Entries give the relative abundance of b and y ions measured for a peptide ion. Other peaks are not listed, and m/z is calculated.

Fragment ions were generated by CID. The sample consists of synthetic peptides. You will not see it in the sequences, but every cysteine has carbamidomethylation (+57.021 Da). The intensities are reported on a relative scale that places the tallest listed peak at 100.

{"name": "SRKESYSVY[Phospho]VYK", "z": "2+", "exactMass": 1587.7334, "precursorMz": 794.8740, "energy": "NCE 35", "data": [[244.140, 14, "b2"], [310.176, 48, "y2"], [372.235, 40, "b3"], [409.245, 20, "y3"], [419.691, 7, "y6 2+"], [419.706, 8, "b7 2+"], [469.241, 21, "b8 2+"], [501.278, 50, "b4"], [544.739, 6, "y8 2+"], [588.310, 20, "b5"], [590.755, 85, "b9 2+"], [609.260, 14, "y9 2+"], [640.290, 69, "b10 2+"], [652.274, 44, "y4"], [673.307, 19, "y10 2+"], [721.821, 72, "b11 2+"], [751.343, 91, "y5"], [838.375, 62, "y6"], [937.474, 63, "b8"], [1001.438, 23, "y7"], [1088.470, 59, "y8"], [1180.503, 42, "b9"], [1217.513, 25, "y9"], [1279.572, 100, "b10"], [1345.608, 29, "y10"], [1442.635, 58, "b11"]]}

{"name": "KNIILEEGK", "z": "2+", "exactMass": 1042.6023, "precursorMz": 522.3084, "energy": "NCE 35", "data": [[204.134, 15, "y2"], [243.145, 2, "b2"], [333.177, 13, "y3"], [356.229, 28, "b3"], [420.745, 1, "b7 2+"], [458.261, 1, "y8 2+"], [462.219, 21, "y4"], [469.313, 31, "b4"], [575.304, 43, "y5"], [582.397, 12, "b5"], [688.388, 100, "y6"], [711.440, 16, "b6"], [801.472, 15, "y7"], [840.483, 22, "b7"], [897.504, 4, "b8"], [915.515, 2, "y8"]]}

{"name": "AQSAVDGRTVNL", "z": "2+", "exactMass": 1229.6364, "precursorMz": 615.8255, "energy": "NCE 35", "data": [[200.103, 12, "b2"], [246.145, 31, "y2"], [287.135, 7, "b3"], [330.195, 2, "y6 2+"], [345.213, 5, "y3"], [358.172, 8, "b4"], [437.243, 2, "y8 2+"], [443.723, 2, "b9 2+"], [446.261, 7, "y4"], [457.241, 19, "b5"], [472.762, 2, "y9 2+"], [493.257, 10, "b10 2+"], [516.278, 10, "y10 2+"], [550.278, 56, "b11 2+"], [572.267, 28, "b6"], [580.307, 6, "y11 2+"], [602.362, 3, "y5"], [659.383, 34, "y6"], [774.410, 71, "y7"], [785.390, 16, "b8"], [873.479, 41, "y8"], [886.438, 10, "b9"], [944.516, 30, "y9"], [985.506, 100, "b10"], [1031.548, 63, "y10"]]}

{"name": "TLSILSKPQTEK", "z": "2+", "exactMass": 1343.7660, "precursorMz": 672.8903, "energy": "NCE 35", "data": [[215.139, 7, "b2"], [302.171, 7, "b3"], [377.203, 5, "y3"], [409.224, 1, "y7 2+"], [415.255, 7, "b4"], [465.766, 10, "y8 2+"], [505.262, 2, "y4"], [522.308, 17, "y9 2+"], [528.339, 8, "b5"], [565.824, 100, "y10 2+"], [599.838, 2, "b11 2+"], [602.314, 66, "y5"], [615.371, 4, "b6"], [622.366, 9, "y11 2+"], [730.409, 25, "y6"], [743.466, 5, "b7"], [817.441, 93, "y7"], [930.525, 67, "y8"], [968.578, 4, "b9"], [1043.609, 9, "y9"], [1069.625, 2, "b10"], [1130.642, 27, "y10"], [1198.668, 9, "b11"]]}

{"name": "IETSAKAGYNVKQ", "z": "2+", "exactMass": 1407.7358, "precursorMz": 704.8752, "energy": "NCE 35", "data": [[243.134, 8, "b2"], [275.171, 17, "y2"], [315.676, 1, "b6 2+"], [344.182, 5, "b3"], [354.687, 1, "y6 2+"], [374.240, 5, "y3"], [390.206, 2, "y7 2+"], [431.214, 1, "b4"], [488.283, 14, "y4"], [489.772, 5, "y9 2+"], [502.251, 12, "b5"], [533.288, 15, "y10 2+"], [567.793, 7, "b11 2+"], [583.812, 87, "y11 2+"], [630.346, 24, "b6"], [631.841, 20, "b12 2+"], [648.333, 27, "y12 2+"], [651.346, 6, "y5"], [758.404, 8, "b8"], [779.405, 31, "y7"], [907.500, 19, "y8"], [921.468, 14, "b9"], [978.537, 10, "y9"], [1035.510, 21, "b10"], [1065.569, 12, "y10"], [1134.579, 100, "b11"], [1166.616, 23, "y11"], [1262.674, 43, "b12"]]}

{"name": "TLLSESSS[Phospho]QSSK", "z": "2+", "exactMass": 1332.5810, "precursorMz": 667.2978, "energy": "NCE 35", "data": [[215.139, 32, "b2"], [234.145, 11, "y2"], [321.177, 21, "y3"], [328.223, 37, "b3"], [352.137, 3, "y6 2+"], [395.653, 12, "y7 2+"], [415.255, 9, "b4"], [449.235, 8, "y4"], [460.174, 4, "y8 2+"], [503.690, 9, "y9 2+"], [544.298, 22, "b5"], [560.232, 98, "y10 2+"], [616.234, 22, "y5"], [631.330, 42, "b6"], [703.266, 18, "y6"], [718.362, 5, "b7"], [790.298, 76, "y7"], [885.360, 1, "b8"], [919.340, 17, "y8"], [1006.372, 100, "y9"], [1013.419, 2, "b9"], [1100.451, 3, "b10"], [1119.457, 60, "y10"], [1187.483, 8, "b11"]]}

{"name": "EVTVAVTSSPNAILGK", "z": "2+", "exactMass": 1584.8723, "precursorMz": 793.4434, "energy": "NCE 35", "data": [[317.218, 19, "y3"], [330.166, 2, "b3"], [429.234, 3, "b4"], [430.302, 10, "y4"], [500.271, 13, "b5"], [501.340, 5, "y5"], [579.330, 1, "y12 2+"], [599.340, 19, "b6"], [615.382, 2, "y6"], [628.864, 1, "y13 2+"], [679.388, 6, "y14 2+"], [700.388, 18, "b7"], [712.435, 57, "y7"], [799.467, 16, "y8"], [874.452, 7, "b9"], [886.499, 61, "y9"], [971.504, 2, "b10"], [987.547, 100, "y10"], [1086.615, 37, "y11"], [1156.584, 7, "b12"], [1157.652, 35, "y12"], [1256.721, 3, "y13"], [1269.668, 15, "b13"], [1357.769, 1, "y14"], [1382.753, 14, "b14"], [1439.774, 2, "b15"]]}

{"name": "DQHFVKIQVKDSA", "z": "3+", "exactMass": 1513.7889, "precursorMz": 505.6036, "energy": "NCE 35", "data": [[244.093, 12, "b2"], [381.152, 27, "b3"], [420.209, 10, "y4"], [434.737, 24, "b7 2+"], [444.761, 12, "y8 2+"], [494.295, 100, "y9 2+"], [519.277, 17, "y5"], [528.220, 10, "b4"], [548.301, 10, "b9 2+"], [567.830, 59, "y10 2+"], [612.348, 7, "b10 2+"], [627.289, 32, "b5"], [636.359, 85, "y11 2+"], [647.336, 15, "y6"], [669.862, 10, "b11 2+"], [713.378, 10, "b12 2+"], [755.383, 7, "b6"], [760.420, 10, "y7"], [868.468, 2, "b7"], [888.515, 2, "y8"], [987.583, 5, "y9"]]}

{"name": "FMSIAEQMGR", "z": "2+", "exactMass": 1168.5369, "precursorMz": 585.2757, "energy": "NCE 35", "data": [[232.140, 6, "y2"], [279.116, 20, "b2"], [363.181, 12, "y3"], [366.148, 11, "b3"], [402.705, 1, "y7 2+"], [446.221, 5, "y8 2+"], [479.232, 6, "b4"], [491.239, 17, "y4"], [511.742, 3, "y9 2+"], [550.269, 7, "b5"], [620.282, 30, "y5"], [679.312, 5, "b6"], [691.319, 62, "y6"], [804.403, 17, "y7"], [807.371, 4, "b7"], [891.435, 100, "y8"], [938.411, 5, "b8"], [995.432, 2, "b9"], [1022.476, 2, "y9"]]}

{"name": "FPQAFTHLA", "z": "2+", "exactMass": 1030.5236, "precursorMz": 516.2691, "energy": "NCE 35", "data": [[203.139, 5, "y2"], [245.128, 7, "b2"], [294.661, 3, "y5 2+"], [340.198, 7, "y3"], [373.187, 4, "b3"], [394.208, 7, "y7 2+"], [415.203, 38, "b7 2+"], [441.246, 11, "y4"], [442.735, 100, "y8 2+"], [444.224, 12, "b4"], [471.745, 51, "b8 2+"], [588.314, 16, "y5"], [591.293, 5, "b5"], [659.351, 24, "y6"], [692.340, 3, "b6"], [787.410, 20, "y7"], [829.399, 29, "b7"], [884.462, 3, "y8"]]}

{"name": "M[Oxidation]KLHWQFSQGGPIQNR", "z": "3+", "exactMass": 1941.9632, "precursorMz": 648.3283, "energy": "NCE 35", "data": [[276.138, 3, "b2"], [289.162, 6, "y2"], [314.182, 8, "y5 2+"], [342.693, 4, "y6 2+"], [356.684, 3, "b5 2+"], [371.204, 5, "y7 2+"], [389.222, 5, "b3"], [417.220, 17, "y3"], [420.713, 9, "b6 2+"], [435.233, 5, "y8 2+"], [478.749, 7, "y9 2+"], [494.247, 26, "b7 2+"], [526.281, 20, "b4"], [530.305, 8, "y4"], [537.763, 24, "b8 2+"], [552.283, 10, "y10 2+"], [601.792, 58, "b9 2+"], [616.313, 22, "y11 2+"], [627.357, 100, "y5"], [630.303, 58, "b10 2+"], [658.814, 12, "b11 2+"], [684.379, 30, "y6"], [707.340, 3, "b12 2+"], [709.352, 18, "y12 2+"], [712.360, 10, "b5"], [741.400, 89, "y7"], [763.882, 8, "b13 2+"], [777.882, 8, "y13 2+"], [827.912, 9, "b14 2+"], [834.424, 14, "y14 2+"], [840.419, 12, "b6"], [869.459, 22, "y8"], [884.933, 2, "b15 2+"], [898.471, 2, "y15 2+"], [956.491, 35, "y9"], [987.487, 8, "b7"], [1074.519, 5, "b8"], [1103.559, 12, "y10"], [1202.578, 2, "b9"], [1231.618, 2, "y11"], [1259.599, 1, "b10"], [1316.620, 2, "b11"]]}

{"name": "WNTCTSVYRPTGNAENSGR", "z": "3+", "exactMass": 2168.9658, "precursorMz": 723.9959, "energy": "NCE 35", "data": [[301.130, 7, "b2"], [402.177, 3, "b3"], [433.215, 2, "y4"], [501.734, 3, "y10 2+"], [562.208, 4, "b4"], [579.784, 12, "y11 2+"], [584.764, 5, "b9 2+"], [633.295, 3, "y6"], [661.316, 44, "y12 2+"], [663.255, 3, "b5"], [683.814, 4, "b11 2+"], [710.850, 17, "y13 2+"], [712.325, 41, "b12 2+"], [747.338, 2, "y7"], [754.366, 27, "y14 2+"], [804.865, 35, "b14 2+"], [849.356, 2, "b7"], [884.905, 38, "y16 2+"], [905.407, 1, "y9"], [926.408, 26, "b16 2+"], [935.429, 100, "y17 2+"], [992.451, 16, "y18 2+"], [998.434, 3, "b18 2+"], [1002.460, 11, "y10"], [1012.419, 2, "b8"]]}

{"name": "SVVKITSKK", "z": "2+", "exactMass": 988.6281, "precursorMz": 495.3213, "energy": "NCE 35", "data": [[147.113, 13, "y1"], [187.108, 30, "b2"], [275.208, 4, "y2"], [286.176, 12, "b3"], [314.705, 1, "b6 2+"], [352.737, 4, "y6 2+"], [358.221, 1, "b7 2+"], [362.240, 10, "y3"], [402.271, 100, "y7 2+"], [414.271, 9, "b4"], [422.269, 5, "b8 2+"], [451.805, 10, "y8 2+"], [463.287, 55, "y4"], [527.355, 29, "b5"], [576.372, 60, "y5"], [628.403, 21, "b6"], [704.466, 49, "y6"], [715.435, 25, "b7"], [803.535, 51, "y7"], [843.530, 84, "b8"]]}